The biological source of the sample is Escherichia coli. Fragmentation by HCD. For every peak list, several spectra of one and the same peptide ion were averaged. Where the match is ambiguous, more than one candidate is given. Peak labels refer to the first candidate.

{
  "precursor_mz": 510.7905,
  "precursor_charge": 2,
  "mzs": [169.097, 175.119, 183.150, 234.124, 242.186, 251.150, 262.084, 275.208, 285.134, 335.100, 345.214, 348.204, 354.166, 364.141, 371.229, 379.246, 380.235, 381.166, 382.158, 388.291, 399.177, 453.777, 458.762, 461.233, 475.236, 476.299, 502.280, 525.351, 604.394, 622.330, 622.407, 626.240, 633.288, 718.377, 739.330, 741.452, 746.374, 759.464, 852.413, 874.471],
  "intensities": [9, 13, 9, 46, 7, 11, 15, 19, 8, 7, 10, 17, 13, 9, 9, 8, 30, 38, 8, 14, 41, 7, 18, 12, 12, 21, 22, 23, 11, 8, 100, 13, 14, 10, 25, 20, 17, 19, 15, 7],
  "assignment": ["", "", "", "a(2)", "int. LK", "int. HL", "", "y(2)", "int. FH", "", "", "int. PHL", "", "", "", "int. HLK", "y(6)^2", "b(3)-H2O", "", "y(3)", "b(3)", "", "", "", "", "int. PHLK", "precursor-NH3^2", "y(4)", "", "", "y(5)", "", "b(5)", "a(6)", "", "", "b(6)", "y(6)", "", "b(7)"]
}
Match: NFHPHLKK 99%
Mods: none
Explained intensity: 66%
Bonds covered: 6 of 7
Order not fixed by the main ion series: N1-F2